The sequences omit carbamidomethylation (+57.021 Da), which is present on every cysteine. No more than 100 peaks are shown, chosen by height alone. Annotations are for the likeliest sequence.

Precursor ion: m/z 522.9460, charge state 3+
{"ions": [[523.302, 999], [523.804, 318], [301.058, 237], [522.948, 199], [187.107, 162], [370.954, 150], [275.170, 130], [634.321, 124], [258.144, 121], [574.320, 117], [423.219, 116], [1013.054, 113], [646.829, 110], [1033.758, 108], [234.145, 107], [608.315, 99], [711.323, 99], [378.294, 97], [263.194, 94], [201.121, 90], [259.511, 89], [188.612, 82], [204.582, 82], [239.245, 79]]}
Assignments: 275.170 is y2 +QK; 574.320 is y5 +LAD; 634.321 is y11^2; 423.219 is y11^3; 187.107 is b2 +SV; 608.315 is b6; 646.829 is b12^2; 258.144 is y2-NH3; 522.948 is precursor^3
Best match: SVLHGNEKQLADQK (highly likely)
Elemental formula: C66H111N21O23
Backbone bonds with an ion: 5 of 13
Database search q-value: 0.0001
From protein: V-type proton ATPase subunit C (CTHT_0059350, G0SEQ7)
Taxon: Chaetomium thermophilum
Measured neutral mass: 1565.816 Da

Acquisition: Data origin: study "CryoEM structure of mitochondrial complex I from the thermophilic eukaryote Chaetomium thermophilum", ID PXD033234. Origin (species): Thermochaetoides thermophila. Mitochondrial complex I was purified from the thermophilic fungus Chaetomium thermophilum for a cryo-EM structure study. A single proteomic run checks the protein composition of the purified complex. Purified complex I reduced with TCEP, alkylated with IAA, digested on S-Trap, C18 desalted; nanoLC on 50 cm C18 column, 45 min gradient, Orbitrap Fusion Lumos data-dependent HCD. Sample details: material: purified mitochondrial complex I. Digestion enzyme: trypsin. Spectra were acquired by HCD fragmentation; the instrument was Orbitrap Fusion Lumos.